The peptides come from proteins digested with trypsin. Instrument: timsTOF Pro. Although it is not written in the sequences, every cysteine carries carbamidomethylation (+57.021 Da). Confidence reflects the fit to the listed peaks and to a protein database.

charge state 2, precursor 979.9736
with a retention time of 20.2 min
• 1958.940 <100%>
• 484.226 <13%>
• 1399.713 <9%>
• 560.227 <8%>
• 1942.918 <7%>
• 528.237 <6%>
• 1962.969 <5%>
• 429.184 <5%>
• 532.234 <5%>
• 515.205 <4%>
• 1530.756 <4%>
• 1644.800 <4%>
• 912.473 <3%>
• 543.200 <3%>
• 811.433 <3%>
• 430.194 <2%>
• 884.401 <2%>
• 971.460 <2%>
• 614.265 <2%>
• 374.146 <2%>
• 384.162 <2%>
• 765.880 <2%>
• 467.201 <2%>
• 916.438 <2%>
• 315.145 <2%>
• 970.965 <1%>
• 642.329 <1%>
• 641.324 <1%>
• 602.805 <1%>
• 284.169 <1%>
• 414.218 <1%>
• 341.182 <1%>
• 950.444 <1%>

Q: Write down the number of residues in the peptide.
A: 17 residues in total.

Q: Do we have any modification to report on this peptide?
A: Nope.

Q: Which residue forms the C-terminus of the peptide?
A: The residue is lysine (K).

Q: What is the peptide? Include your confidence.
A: AGWNMPVQYTGILDEHK, near certain, 99%

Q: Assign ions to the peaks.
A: 1958.940 precursor | 1399.713 y12 | 560.227 b5 | 528.237 y4 | 429.184 b4 | 532.234 a5 | 1530.756 y13 | 1644.800 y14 | 912.473 y8 | 543.200 b5-NH3 | 811.433 y7 | 884.401 b8 | 971.460 precursor-NH3^2 | 765.880 y13^2 | 315.145 b3 | 970.965 precursor-H2O^2 | 641.324 y5 | 284.169 y2

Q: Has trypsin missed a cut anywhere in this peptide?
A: No, none.

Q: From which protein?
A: Aminomethyltransferase (gcvT, B2UNH2), residues 26 to 42.